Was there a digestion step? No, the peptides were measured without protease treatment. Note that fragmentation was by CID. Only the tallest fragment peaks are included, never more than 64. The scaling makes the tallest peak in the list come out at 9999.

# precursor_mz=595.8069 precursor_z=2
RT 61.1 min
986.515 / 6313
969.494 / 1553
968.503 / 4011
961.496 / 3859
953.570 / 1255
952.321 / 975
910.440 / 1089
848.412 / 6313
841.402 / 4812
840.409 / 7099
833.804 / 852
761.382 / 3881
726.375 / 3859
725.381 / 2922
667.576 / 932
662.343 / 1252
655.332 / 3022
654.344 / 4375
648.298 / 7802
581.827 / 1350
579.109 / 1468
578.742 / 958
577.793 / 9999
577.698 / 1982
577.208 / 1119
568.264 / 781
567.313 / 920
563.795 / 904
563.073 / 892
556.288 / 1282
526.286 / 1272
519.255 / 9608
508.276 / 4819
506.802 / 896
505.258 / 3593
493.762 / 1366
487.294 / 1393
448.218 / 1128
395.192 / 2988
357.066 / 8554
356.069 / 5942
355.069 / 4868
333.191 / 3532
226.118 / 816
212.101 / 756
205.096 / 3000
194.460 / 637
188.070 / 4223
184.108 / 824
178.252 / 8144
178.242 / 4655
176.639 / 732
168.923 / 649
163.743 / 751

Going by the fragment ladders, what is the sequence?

The precursor m/z of 595.8069 at charge 2+ translates to a neutral mass of 1189.599 Da.

Reading from the C-terminal end, the y series starts at water plus a proton (19.018):
y1 205.096: +186.078 = W
y2 333.191: +128.095 = K
y3 448.218: +115.027 = D
y4 519.255: +71.037 = A
y5 648.298: +129.043 = E
y6 761.382: +113.084 = L/I
y7 848.412: +87.030 = S
y8 961.496: +113.084 = L/I
Spacing between the final y ion and MH+: 229.11 = a gap that may be Q + T (this step gives no order)

What the steps support is (229.11 Da)LSLEADKW; they leave the rest open. Read L as L or I.

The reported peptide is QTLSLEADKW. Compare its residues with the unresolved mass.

- QT: calculated 229.106, observed 229.11
The peptide's calculated mass is 1189.598 Da.

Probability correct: 0.99
Peak identities: y4 519.255, y5 648.298, b8-18 840.409, y7 848.412, b9 986.515, b6-18 654.344, b9-18 968.503, y6 761.382, y8 961.496, y2 333.191, b6-17 655.332, y1 205.096, b7-18 725.381, b9-17 969.494, b9^2+ 493.762, b5-17 526.286, y3 448.218, b2-18 212.101